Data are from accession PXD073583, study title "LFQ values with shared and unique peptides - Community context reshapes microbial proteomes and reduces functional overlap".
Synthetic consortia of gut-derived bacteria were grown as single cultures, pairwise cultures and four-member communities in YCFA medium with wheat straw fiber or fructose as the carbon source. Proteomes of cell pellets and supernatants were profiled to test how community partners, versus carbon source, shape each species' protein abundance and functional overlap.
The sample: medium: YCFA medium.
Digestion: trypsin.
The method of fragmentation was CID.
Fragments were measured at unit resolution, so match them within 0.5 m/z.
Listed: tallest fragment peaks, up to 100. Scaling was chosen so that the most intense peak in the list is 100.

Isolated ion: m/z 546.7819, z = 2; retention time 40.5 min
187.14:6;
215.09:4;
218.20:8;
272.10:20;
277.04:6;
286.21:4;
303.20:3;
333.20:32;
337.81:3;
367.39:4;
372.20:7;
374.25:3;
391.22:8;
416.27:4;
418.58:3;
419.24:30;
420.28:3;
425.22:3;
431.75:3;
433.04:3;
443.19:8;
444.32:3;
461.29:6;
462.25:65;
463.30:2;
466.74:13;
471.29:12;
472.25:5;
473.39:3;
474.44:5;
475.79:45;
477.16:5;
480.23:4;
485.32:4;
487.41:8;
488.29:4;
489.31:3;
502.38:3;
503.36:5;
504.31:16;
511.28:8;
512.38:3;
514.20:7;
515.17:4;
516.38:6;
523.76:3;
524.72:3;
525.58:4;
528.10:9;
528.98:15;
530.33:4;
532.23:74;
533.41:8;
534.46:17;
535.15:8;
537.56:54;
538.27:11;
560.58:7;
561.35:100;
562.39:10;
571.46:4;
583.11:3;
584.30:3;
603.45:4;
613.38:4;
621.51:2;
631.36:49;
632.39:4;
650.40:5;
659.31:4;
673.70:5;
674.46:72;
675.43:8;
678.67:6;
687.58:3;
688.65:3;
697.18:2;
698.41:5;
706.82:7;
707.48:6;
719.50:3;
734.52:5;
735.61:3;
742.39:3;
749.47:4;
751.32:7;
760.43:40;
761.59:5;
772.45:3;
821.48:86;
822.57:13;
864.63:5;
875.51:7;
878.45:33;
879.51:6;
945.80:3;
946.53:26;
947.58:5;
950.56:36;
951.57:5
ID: AAEFIVEN(+0.98)AK (secure)
Molecular formula: C49H77N11O17 | Calculated monoisotopic mass: 1091.5499 Da | Mass error: -0.6 ppm | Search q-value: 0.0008 | Taxon: Butyrivibrio fibrisolvens | Precursor neutral mass: 1091.549 Da | Order taken from the database: none
What each peak is:
- 561.35: y_5
- 821.48: y_7
- 532.23: b_5
- 674.46: y_6
- 462.25: y_4
- 537.56: precursor-H2O++
- 631.36: b_6
- 475.79: y_8++
- 760.43: b_7
- 950.56: y_8
- 333.20: y_3
- 419.24: b_4
- 946.53: b_9
- 272.10: b_3
- 504.31: a_5
- 466.74: y_8-H2O++
- 822.57: y_7 13C
- 562.39: y_5 13C
- 391.22: a_4
- 218.20: y_2
- 533.41: b_5 13C
- 675.43: y_6 13C
- 875.51: b_8
- 951.57: y_8 13C
- 947.58: b_9 13C
- 761.59: b_7 13C
- 632.39: b_6 13C
- 613.38: b_6-H2O
- 742.39: b_7-H2O
- 420.28: b_4 13C
- 463.30: y_4 13C